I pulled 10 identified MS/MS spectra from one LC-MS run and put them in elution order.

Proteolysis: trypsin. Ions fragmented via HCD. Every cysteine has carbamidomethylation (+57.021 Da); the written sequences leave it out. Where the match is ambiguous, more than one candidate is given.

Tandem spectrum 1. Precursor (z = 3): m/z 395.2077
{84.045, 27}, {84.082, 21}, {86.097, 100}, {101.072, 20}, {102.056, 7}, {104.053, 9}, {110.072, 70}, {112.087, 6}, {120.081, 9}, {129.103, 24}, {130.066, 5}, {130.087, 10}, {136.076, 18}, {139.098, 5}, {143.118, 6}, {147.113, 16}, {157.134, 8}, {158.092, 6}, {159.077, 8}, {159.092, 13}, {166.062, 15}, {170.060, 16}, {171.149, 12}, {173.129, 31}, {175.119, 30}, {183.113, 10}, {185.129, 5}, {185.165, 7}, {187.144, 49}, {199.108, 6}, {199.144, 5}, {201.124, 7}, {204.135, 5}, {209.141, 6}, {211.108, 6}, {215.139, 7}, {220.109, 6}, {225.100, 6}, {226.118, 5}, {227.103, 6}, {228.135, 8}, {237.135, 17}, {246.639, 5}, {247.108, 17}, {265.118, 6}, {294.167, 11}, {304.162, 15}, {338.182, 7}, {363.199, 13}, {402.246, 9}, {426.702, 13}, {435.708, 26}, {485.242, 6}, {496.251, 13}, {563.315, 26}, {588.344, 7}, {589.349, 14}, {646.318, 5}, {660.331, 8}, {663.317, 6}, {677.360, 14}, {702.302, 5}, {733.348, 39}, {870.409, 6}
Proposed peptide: TLVHSEDQVR, 0.99
Matched intensity: 51%
Precursor neutral mass: 1182.601 Da
Annotated peaks:
| m/z | ion |
|---|---|
| 84.045 | immonium E-H2O |
| 86.097 | immonium L/I |
| 101.072 | immonium Q |
| 102.056 | immonium E |
| 110.072 | immonium H |
| 112.087 | immonium R-NH3 |
| 158.092 | y(1)-NH3 |
| 175.119 | y(1) |
| 187.144 | a(2) |
| 209.141 | internal VH-CO |
| 215.139 | b(2) |
| 225.100 | internal HS |
| 228.135 | internal QV |
| 237.135 | internal VH |
| 402.246 | y(3) |
| 426.702 | y(7)-H2O++ |
| 435.708 | y(7)++ |
| 485.242 | y(8)++ |
| 496.251 | b(9)-H2O++ |
| 646.318 | y(5) |
| 733.348 | y(6) |
| 870.409 | y(7) |

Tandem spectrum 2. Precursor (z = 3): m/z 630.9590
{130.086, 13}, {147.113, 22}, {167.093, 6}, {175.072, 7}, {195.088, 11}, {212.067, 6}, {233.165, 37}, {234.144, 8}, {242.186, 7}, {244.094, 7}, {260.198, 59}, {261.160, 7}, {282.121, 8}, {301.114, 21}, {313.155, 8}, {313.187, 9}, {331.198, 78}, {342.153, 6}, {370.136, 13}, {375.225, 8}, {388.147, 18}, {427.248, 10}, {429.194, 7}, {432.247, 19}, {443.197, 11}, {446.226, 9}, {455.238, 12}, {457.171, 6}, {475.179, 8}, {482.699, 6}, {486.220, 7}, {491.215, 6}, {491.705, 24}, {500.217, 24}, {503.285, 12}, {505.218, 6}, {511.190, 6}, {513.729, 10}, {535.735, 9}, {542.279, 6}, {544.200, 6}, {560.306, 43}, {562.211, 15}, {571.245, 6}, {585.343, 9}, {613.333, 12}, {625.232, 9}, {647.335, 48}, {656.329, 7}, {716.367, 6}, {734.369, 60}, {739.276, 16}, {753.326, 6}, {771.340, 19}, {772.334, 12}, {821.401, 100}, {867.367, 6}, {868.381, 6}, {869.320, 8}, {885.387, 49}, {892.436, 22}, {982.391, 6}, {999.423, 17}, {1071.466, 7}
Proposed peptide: LFGHSGGDNNASSSGAGDIK, 0.99
Matched intensity: 69%
Precursor neutral mass: 1889.855 Da
Annotated peaks:
| m/z | ion |
|---|---|
| 130.086 | y(1)-NH3 |
| 147.113 | y(1) |
| 167.093 | internal GH-CO |
| 175.072 | internal SS |
| 195.088 | internal GH |
| 233.165 | a(2) |
| 242.186 | y(2)-H2O |
| 244.094 | internal AGD |
| 260.198 | y(2) |
| 261.160 | b(2) |
| 282.121 | internal GHS |
| 301.114 | internal GAGD |
| 375.225 | y(3) |
| 427.248 | a(4) |
| 432.247 | y(4) |
| 443.197 | b(9)++ |
| 455.238 | b(4) |
| 491.215 | b(10)-H2O++ |
| 491.705 | b(10)-NH3++ |
| 500.217 | b(10)++ |
| 503.285 | y(5) |
| 535.735 | b(11)++ |
| 542.279 | b(5) |
| 560.306 | y(6) |
| 647.335 | y(7) |
| 716.367 | y(8)-H2O |
| 734.369 | y(8) |
| 753.326 | b(8)-H2O |
| 771.340 | b(8) |
| 821.401 | y(9) |
| 867.367 | b(9)-H2O |
| 885.387 | b(9) |
| 892.436 | y(10) |
| 982.391 | b(10)-NH3 |
| 999.423 | b(10) |

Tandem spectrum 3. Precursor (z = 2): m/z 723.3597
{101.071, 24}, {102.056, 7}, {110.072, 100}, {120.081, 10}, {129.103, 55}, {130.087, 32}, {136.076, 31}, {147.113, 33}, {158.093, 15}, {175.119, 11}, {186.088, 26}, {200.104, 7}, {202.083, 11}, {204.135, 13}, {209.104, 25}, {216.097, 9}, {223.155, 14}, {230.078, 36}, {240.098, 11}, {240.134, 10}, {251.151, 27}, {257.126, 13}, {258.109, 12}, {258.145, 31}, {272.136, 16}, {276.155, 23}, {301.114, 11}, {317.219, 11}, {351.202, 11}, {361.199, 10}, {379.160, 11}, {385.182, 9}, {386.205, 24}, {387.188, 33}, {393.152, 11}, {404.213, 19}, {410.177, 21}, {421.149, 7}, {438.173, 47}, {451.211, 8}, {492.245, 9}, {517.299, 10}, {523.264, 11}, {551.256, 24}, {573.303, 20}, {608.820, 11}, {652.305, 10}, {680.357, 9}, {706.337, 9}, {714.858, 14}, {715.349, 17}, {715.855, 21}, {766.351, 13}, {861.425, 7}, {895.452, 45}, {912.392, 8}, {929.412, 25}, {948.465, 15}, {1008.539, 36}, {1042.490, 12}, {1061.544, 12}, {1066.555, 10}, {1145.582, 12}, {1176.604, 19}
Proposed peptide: NDAHLTNYIQEK, 0.99
Matched intensity: 75%
Precursor neutral mass: 1444.705 Da
Annotated peaks:
| m/z | ion |
|---|---|
| 101.071 | immonium Q |
| 102.056 | immonium E |
| 110.072 | immonium H |
| 129.103 | y(1)-H2O |
| 130.087 | y(1)-NH3 |
| 136.076 | immonium Y |
| 147.113 | y(1) |
| 202.083 | a(2) |
| 209.104 | internal AH |
| 216.097 | internal TN |
| 223.155 | internal HL-CO |
| 230.078 | b(2) |
| 240.098 | internal QE-H2O |
| 251.151 | internal HL |
| 258.109 | internal QE |
| 258.145 | y(2)-H2O |
| 276.155 | y(2) |
| 301.114 | b(3) |
| 379.160 | internal TNY |
| 386.205 | y(3)-H2O |
| 387.188 | y(3)-NH3 |
| 404.213 | y(3) |
| 410.177 | a(4) |
| 421.149 | b(4)-NH3 |
| 438.173 | b(4) |
| 492.245 | internal LTNY |
| 517.299 | y(4) |
| 523.264 | a(5) |
| 551.256 | b(5) |
| 573.303 | y(9)++ |
| 608.820 | y(10)++ |
| 652.305 | b(6) |
| 680.357 | y(5) |
| 766.351 | b(7) |
| 895.452 | y(7) |
| 912.392 | b(8)-NH3 |
| 929.412 | b(8) |
| 1008.539 | y(8) |
| 1042.490 | b(9) |
| 1145.582 | y(9) |

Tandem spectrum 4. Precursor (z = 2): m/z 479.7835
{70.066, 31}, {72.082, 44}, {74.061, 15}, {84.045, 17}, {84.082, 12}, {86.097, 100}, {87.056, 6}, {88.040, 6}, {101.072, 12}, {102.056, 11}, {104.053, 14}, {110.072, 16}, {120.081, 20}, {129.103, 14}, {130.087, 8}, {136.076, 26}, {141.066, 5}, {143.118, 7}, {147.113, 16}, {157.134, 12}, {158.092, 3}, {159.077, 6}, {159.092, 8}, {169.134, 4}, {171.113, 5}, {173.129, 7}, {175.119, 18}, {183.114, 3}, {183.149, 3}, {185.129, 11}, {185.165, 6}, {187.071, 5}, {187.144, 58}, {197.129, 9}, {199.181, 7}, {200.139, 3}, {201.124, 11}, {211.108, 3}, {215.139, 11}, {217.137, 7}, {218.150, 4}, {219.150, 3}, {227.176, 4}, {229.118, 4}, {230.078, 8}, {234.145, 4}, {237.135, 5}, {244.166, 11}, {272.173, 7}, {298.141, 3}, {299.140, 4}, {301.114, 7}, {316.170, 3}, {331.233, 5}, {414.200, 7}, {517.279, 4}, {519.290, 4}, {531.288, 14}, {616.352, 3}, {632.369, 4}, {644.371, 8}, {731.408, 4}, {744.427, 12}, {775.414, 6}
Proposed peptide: TLDANILAK, 0.98
Matched intensity: 42%
Precursor neutral mass: 957.552 Da
Annotated peaks:
| m/z | ion |
|---|---|
| 74.061 | a(1) |
| 84.082 | immonium K-NH3 |
| 86.097 | immonium L/I |
| 87.056 | immonium N |
| 88.040 | immonium D |
| 129.103 | y(1)-H2O |
| 130.087 | y(1)-NH3 |
| 147.113 | y(1) |
| 187.144 | a(2) |
| 197.129 | b(2)-H2O |
| 200.139 | y(2)-H2O |
| 201.124 | y(2)-NH3 |
| 215.139 | b(2) |
| 218.150 | y(2) |
| 301.114 | internal DAN |
| 331.233 | y(3) |
| 414.200 | internal LDAN |
| 744.427 | y(7) |

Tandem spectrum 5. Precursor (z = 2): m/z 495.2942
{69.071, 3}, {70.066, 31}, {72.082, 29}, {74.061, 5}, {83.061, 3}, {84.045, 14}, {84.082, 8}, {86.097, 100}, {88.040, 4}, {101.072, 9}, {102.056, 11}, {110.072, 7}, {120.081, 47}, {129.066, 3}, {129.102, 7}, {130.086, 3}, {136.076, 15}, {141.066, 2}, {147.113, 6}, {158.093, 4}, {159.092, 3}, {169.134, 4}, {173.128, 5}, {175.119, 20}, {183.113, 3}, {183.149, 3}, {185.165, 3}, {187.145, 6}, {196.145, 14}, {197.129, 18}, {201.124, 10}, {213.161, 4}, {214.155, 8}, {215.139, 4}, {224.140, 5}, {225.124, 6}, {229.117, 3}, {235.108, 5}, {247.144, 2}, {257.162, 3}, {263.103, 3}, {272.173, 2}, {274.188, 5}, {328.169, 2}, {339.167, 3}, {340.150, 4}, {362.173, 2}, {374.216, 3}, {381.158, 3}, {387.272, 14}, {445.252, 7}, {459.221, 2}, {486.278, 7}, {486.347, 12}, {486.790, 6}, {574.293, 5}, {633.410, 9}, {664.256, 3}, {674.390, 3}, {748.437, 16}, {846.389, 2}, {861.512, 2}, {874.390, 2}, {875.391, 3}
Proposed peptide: QLDFVIVR, 0.99
Matched intensity: 59%
Precursor neutral mass: 988.574 Da
Annotated peaks:
| m/z | ion |
|---|---|
| 72.082 | immonium V |
| 84.045 | immonium Q-NH3 |
| 86.097 | immonium L/I |
| 88.040 | immonium D |
| 101.072 | a(1) |
| 120.081 | immonium F |
| 158.093 | y(1)-NH3 |
| 175.119 | y(1) |
| 185.165 | internal VI-CO |
| 201.124 | internal LD-CO |
| 213.161 | internal VI |
| 214.155 | a(2) |
| 224.140 | b(2)-H2O |
| 225.124 | b(2)-NH3 |
| 229.117 | internal LD |
| 235.108 | internal DF-CO |
| 247.144 | internal FV |
| 257.162 | y(2)-NH3 |
| 263.103 | internal DF |
| 274.188 | y(2) |
| 339.167 | b(3)-H2O |
| 340.150 | b(3)-NH3 |
| 362.173 | internal DFV |
| 387.272 | y(3) |
| 633.410 | y(5) |
| 748.437 | y(6) |

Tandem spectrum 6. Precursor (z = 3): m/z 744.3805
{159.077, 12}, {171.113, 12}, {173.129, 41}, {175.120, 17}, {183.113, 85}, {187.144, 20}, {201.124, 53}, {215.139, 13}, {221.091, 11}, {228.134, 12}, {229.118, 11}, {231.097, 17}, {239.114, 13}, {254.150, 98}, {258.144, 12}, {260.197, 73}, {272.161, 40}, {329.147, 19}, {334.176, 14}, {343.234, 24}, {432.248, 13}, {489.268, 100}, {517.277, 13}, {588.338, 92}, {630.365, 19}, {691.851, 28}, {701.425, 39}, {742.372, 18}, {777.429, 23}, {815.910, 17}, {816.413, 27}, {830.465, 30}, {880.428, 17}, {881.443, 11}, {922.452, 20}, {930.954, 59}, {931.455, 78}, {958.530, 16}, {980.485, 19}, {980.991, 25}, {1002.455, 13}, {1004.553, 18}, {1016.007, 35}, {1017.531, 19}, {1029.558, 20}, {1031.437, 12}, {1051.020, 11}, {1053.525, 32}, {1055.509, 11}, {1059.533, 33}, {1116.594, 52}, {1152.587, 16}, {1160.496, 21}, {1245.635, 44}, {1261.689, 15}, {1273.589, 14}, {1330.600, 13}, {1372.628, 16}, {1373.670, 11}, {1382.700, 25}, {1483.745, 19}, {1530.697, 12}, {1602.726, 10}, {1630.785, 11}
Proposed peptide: LSAVTEFTHESAQEIVGGDLK, 0.99
Matched intensity: 77%
Precursor neutral mass: 2230.120 Da
Annotated peaks:
| m/z | ion |
|---|---|
| 159.077 | internal SA |
| 171.113 | internal AV |
| 173.129 | a(2) |
| 183.113 | b(2)-H2O |
| 201.124 | b(2) |
| 229.118 | internal DL |
| 231.097 | internal TE |
| 239.114 | internal TH |
| 254.150 | b(3)-H2O |
| 258.144 | internal SAV |
| 260.197 | y(2) |
| 272.161 | b(3) |
| 329.147 | internal AQE |
| 432.248 | y(4) |
| 489.268 | y(5) |
| 588.338 | y(6) |
| 691.851 | y(13)++ |
| 701.425 | y(7) |
| 742.372 | y(14)++ |
| 815.910 | y(15)++ |
| 816.413 | y(15)++ iso1 |
| 830.465 | y(8) |
| 880.428 | y(16)++ |
| 922.452 | y(17)-NH3++ |
| 930.954 | y(17)++ |
| 931.455 | y(17)++ iso1 |
| 958.530 | y(9) |
| 980.485 | y(18)++ |
| 980.991 | y(18)++ iso1 |
| 1016.007 | y(19)++ |
| 1029.558 | y(10) |
| 1051.020 | y(20)-NH3++ |
| 1059.533 | y(20)++ |
| 1116.594 | y(11) |
| 1245.635 | y(12) |
| 1382.700 | y(13) |
| 1483.745 | y(14) |
| 1530.697 | b(14) |

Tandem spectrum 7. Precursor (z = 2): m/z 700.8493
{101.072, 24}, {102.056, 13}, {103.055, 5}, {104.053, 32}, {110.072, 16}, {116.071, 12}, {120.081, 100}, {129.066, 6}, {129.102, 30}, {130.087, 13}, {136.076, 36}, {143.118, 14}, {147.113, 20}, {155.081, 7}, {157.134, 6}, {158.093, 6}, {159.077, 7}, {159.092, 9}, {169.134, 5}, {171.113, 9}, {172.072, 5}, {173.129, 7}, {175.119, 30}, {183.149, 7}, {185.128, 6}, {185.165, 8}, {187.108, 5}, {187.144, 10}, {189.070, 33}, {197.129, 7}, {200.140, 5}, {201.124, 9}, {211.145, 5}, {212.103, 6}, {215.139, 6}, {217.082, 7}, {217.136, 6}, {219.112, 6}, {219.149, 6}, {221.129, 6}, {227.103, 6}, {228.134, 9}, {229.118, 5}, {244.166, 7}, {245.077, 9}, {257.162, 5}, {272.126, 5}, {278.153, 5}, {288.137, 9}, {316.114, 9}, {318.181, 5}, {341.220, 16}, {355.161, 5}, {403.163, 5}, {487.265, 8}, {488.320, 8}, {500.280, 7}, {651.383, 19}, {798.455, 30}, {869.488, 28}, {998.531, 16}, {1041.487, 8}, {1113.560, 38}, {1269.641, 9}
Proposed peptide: MGVDEAFYTLVR, 0.99
Matched intensity: 58%
Precursor neutral mass: 1399.684 Da
Annotated peaks:
| m/z | ion |
|---|---|
| 102.056 | immonium E |
| 104.053 | immonium M |
| 120.081 | immonium F |
| 136.076 | immonium Y |
| 158.093 | y(1)-NH3 |
| 175.119 | y(1) |
| 187.144 | internal TL-CO |
| 189.070 | b(2) |
| 197.129 | internal TL-H2O |
| 215.139 | internal TL |
| 217.082 | internal DE-CO |
| 219.112 | internal AF |
| 245.077 | internal DE |
| 257.162 | y(2)-NH3 |
| 272.126 | internal GVD |
| 288.137 | b(3) |
| 316.114 | internal DEA |
| 403.163 | b(4) |
| 488.320 | y(4) |
| 651.383 | y(5) |
| 798.455 | y(6) |
| 869.488 | y(7) |
| 998.531 | y(8) |
| 1113.560 | y(9) |
| 1269.641 | y(11) |

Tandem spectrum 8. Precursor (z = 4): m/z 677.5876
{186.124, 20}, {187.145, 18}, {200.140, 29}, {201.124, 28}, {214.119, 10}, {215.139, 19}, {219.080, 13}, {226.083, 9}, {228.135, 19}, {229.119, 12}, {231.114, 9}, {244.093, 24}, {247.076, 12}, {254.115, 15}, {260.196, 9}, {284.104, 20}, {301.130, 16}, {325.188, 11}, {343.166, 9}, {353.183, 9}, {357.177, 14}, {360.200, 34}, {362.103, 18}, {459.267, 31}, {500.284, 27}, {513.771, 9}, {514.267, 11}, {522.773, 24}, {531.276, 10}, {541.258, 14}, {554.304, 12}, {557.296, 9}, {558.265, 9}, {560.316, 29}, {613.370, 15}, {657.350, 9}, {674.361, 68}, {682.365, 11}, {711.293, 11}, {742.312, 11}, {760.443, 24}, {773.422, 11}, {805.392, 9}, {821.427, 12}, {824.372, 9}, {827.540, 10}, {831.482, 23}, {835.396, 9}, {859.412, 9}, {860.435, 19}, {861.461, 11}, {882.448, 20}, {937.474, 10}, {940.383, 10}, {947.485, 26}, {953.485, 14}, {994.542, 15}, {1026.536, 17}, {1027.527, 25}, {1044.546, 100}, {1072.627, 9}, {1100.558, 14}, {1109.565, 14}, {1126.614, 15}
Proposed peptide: WNSAVDSVFTTIENVPSSVNTVANR, 0.90
Matched intensity: 53%
Precursor neutral mass: 2706.321 Da
Annotated peaks:
| m/z | ion |
|---|---|
| 186.124 | internal NV-CO |
| 187.145 | internal TI-CO |
| 201.124 | internal TV |
| 214.119 | internal NV |
| 215.139 | internal TI |
| 226.083 | internal EN-H2O |
| 244.093 | internal EN |
| 284.104 | b(2)-NH3 |
| 301.130 | b(2) |
| 343.166 | y(3)-NH3 |
| 357.177 | internal IEN |
| 360.200 | y(3) |
| 459.267 | y(4) |
| 513.771 | y(10)-H2O++ |
| 514.267 | y(10)-NH3++ |
| 522.773 | y(10)++ |
| 558.265 | b(5) |
| 560.316 | y(5) |
| 674.361 | y(6) |
| 742.312 | b(7)-H2O |
| 773.422 | y(7) |
| 947.485 | y(9) |
| 1026.536 | y(10)-H2O |
| 1027.527 | y(10)-NH3 |
| 1044.546 | y(10) |

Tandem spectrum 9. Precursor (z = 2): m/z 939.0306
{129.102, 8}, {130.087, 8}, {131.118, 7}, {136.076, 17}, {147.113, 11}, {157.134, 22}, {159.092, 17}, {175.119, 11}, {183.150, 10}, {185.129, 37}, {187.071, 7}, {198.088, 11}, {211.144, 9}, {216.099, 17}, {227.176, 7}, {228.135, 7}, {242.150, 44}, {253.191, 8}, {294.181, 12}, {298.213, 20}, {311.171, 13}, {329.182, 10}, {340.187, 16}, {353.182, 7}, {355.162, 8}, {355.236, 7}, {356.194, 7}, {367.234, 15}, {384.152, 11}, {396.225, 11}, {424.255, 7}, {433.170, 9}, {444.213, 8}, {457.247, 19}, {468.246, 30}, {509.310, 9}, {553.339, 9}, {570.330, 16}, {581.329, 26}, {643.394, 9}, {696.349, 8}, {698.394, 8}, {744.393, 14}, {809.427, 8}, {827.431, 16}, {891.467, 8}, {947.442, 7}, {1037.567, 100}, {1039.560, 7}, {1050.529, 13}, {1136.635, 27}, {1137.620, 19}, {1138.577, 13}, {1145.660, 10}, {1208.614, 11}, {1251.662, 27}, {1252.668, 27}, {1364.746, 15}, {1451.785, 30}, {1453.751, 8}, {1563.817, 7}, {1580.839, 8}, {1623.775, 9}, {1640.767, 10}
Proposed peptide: ALLQSLDVPIEQLYFK, 0.99
Matched intensity: 68%
Precursor neutral mass: 1876.047 Da
Annotated peaks:
| m/z | ion |
|---|---|
| 129.102 | y(1)-H2O |
| 130.087 | y(1)-NH3 |
| 136.076 | immonium Y |
| 147.113 | y(1) |
| 157.134 | a(2) |
| 183.150 | internal PI-CO |
| 185.129 | b(2) |
| 198.088 | internal QS-H2O |
| 211.144 | internal PI |
| 216.099 | internal QS |
| 227.176 | internal LL |
| 242.150 | internal LQ |
| 294.181 | y(2) |
| 298.213 | b(3) |
| 311.171 | internal LQS-H2O |
| 329.182 | internal LQS |
| 340.187 | internal PIE |
| 355.236 | internal LLQ |
| 457.247 | y(3) |
| 468.246 | internal PIEQ |
| 570.330 | y(4) |
| 581.329 | internal PIEQL |
| 698.394 | y(5) |
| 744.393 | internal PIEQLY |
| 809.427 | y(6)-H2O |
| 827.431 | y(6) |
| 1037.567 | y(8) |
| 1136.635 | y(9) |
| 1251.662 | y(10) |
| 1252.668 | y(10) iso1 |
| 1364.746 | y(11) |
| 1451.785 | y(12) |

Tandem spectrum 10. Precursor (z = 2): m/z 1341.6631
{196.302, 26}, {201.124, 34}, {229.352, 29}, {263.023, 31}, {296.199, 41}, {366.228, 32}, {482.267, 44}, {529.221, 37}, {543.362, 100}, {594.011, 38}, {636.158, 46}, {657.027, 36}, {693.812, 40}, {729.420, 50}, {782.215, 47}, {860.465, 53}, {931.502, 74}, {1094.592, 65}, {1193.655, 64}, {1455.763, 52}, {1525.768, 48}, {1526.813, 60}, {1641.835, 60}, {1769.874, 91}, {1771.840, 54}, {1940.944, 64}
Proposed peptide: LSLADAGDGLEDANFVYAMADAAILR, 0.90
Matched intensity: 45%
Precursor neutral mass: 2681.312 Da
Annotated peaks:
| m/z | ion |
|---|---|
| 201.124 | b(2) |
| 296.199 | b(3)-H2O |
| 482.267 | b(5)-H2O |
| 543.362 | y(5) |
| 729.420 | y(7) |
| 860.465 | y(8) |
| 931.502 | y(9) |
| 1193.655 | y(11) |
| 1525.768 | y(14) |
| 1769.874 | y(16) |